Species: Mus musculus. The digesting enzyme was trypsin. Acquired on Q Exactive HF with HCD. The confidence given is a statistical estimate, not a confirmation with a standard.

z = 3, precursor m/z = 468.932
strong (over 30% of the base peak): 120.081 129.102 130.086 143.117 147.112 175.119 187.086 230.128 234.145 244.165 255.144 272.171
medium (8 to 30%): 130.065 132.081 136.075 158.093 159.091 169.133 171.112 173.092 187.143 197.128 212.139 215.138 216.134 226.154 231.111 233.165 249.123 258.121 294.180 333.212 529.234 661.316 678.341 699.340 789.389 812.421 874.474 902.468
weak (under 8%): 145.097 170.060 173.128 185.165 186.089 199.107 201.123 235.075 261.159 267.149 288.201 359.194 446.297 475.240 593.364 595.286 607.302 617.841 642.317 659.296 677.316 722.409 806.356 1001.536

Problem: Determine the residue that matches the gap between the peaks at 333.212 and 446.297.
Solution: Delta = 113.085; match: leucine or isoleucine (L/I) (residue mass 113.084).

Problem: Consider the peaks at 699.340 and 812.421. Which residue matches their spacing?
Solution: A gap of 113.081 fits leucine or isoleucine (L/I), residue mass 113.084.

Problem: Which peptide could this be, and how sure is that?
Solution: AVQREDLFIVSK (confidence 99%)

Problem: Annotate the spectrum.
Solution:
147.112: y1+ +K
234.145: y2+ +S
333.212: y3+ +V
446.297: y4+ +I
593.364: y5+ +F
617.841: y10++
171.112: b2+ +AV
699.340: b6+
812.421: b7+ +L
129.102: y1-H2O+
130.086: y1-NH3+
216.134: y2-H2O+
215.138: y4-NH3++
143.117: a2+
529.234: int(QRED)
120.081: F immonium

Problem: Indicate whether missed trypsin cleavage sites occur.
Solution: 1, on the C-terminal side of R4.

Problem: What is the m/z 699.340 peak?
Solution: At m/z 699.340: b6+, corresponding to the first 6 residues (AVQRED), charge 1+.

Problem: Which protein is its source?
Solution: Aldose reductase-related protein 2 (Akr1b8, P45377), residues 67 to 78.

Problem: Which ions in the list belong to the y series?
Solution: y1, y2, y3, y4, y5 and y10.